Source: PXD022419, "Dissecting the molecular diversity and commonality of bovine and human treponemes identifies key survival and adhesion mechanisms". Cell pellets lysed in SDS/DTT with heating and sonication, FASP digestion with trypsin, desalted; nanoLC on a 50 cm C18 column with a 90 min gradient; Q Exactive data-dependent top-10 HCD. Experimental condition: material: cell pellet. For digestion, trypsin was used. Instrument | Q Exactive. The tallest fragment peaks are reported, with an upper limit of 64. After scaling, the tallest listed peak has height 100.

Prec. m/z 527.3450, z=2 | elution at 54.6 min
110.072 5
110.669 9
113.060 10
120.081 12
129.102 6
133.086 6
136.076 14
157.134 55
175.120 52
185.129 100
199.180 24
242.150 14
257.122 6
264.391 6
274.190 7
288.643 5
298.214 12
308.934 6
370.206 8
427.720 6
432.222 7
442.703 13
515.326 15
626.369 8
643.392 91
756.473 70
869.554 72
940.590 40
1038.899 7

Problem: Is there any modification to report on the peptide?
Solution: Nope.

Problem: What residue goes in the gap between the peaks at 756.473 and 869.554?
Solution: Peak-to-peak difference 113.081; matches leucine or isoleucine (L/I), residue mass 113.084.

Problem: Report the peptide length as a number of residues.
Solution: Length: 9 residues.

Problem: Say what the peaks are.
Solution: 175.120 y(1); 274.190 y(2); 515.326 y(4); 643.392 y(5); 756.473 y(6); 869.554 y(7); 940.590 y(8); 185.129 b(2); 298.214 b(3); 626.369 y(5)-NH3; 157.134 a(2); 242.150 internal-IQ; 257.122 internal-QQ

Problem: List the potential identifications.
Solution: IALIQQIVR (confidence 0.99)

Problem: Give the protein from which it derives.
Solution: Methyl-accepting transducer domain-containing protein (HMPREF9195_01724, A0AA87TEA7, Treponema medium), residues 234 to 242.